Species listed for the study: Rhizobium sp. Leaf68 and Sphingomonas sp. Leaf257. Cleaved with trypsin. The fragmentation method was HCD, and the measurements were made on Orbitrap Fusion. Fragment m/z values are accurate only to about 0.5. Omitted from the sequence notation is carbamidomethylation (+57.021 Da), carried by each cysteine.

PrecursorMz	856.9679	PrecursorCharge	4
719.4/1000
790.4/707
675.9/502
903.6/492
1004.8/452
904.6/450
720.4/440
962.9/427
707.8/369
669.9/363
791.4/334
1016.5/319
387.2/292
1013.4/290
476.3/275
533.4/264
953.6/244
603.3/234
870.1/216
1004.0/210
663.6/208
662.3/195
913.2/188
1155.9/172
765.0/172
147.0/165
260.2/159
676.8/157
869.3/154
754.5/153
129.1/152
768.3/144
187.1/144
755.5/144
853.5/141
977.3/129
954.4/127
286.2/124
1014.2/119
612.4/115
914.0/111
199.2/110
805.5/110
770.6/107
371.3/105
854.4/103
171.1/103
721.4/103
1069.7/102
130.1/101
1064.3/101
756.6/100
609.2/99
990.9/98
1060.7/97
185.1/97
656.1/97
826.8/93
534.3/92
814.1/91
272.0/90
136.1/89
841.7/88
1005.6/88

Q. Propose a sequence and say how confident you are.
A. VAAGDKIVVEKIEGEAGASVTLGDVLLAGEGSELK
Reliability: 0.99
Could also be: -

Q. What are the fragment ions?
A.
* 129.1 = y1-18
* 147.0 = y1
* 171.1 = b2
* 260.2 = y2
* 371.3 = y3-18
* 476.3 = y4
* 533.4 = y5
* 534.3 = y5+i
* 612.4 = b12^2
* 662.3 = y6
* 675.9 = b21^3
* 719.4 = y7
* 720.4 = y7+i
* 754.5 = b8
* 790.4 = y8
* 791.4 = y8+i
* 805.5 = b16^2
* 853.5 = b9
* 903.6 = y9
* 913.2 = b19^2
* 953.6 = b20-18^2
* 962.9 = b20^2
* 1016.5 = y10
* 1060.7 = b22-18^2
* 1069.7 = b22^2
* 1155.9 = b24^2

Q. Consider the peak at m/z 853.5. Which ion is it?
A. The signal at m/z 853.5 is annotated b9: the first 9 residues (VAAGDKIVV), charge 1+.

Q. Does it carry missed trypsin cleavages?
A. The count is 2, after K6 and K11.

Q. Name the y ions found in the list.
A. y1, y2, y4, y5, y6, y7, y8, y9 and y10.

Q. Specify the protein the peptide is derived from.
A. Large ribosomal subunit protein bL21 (rplU, A0A147HYR5, Sphingomonas sanguinis), residues 14 to 48.